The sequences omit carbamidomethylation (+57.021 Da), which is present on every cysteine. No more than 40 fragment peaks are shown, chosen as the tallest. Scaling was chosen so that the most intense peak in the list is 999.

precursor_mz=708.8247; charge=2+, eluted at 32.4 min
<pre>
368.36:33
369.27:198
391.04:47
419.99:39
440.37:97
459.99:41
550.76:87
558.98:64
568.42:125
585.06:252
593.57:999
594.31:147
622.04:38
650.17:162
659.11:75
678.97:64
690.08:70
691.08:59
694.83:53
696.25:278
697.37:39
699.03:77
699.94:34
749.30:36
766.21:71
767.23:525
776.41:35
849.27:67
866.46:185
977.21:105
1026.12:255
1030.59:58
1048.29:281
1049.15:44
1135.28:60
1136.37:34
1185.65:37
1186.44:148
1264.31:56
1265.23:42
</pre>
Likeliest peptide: VMCCVAQQASEK[+6.0201], probability 0.99
Mods: a heavy SILAC label on K12; Molecular formula: C49[13C]6H95N17O20S3; Theoretical neutral mass: 1415.6303 Da; Error: +3.2 ppm; Cleavages seen: 11 of 11; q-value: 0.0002; Protein: Tubulin-specific chaperone D (Tbcd, Q8BYA0); Residues: 905-916; Protein's organism: Mus musculus; Observed mass: 1415.635 Da
Ions assigned: 369.27 -> y3 | 391.04 -> b3 | 440.37 -> y4 | 568.42 -> y5 | 593.57 -> y10 2+ | 622.04 -> a5 | 650.17 -> b5 | 659.11 -> y11 2+ | 696.25 -> y6 | 697.37 -> y6 13C | 749.30 -> y7-H2O | 767.23 -> y7 | 849.27 -> b7 | 866.46 -> y8 | 977.21 -> b8 | 1026.12 -> y9 | 1048.29 -> b9 | 1049.15 -> b9 13C | 1135.28 -> b10 | 1136.37 -> b10 13C | 1186.44 -> y10 | 1264.31 -> b11 | 1265.23 -> b11 13C

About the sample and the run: The biological source of the sample is Mus musculus. Experimental condition: strain: TtT/GF; material: cultured cells; silac mix: vehicle (light) and SB431542 TGFβ receptor I inhibitor (heavy); fraction: fraction 11. The proteins underwent trypsin digestion. MS used: LTQ Orbitrap. Fragment masses are of low resolution, good to about 0.5 m/z.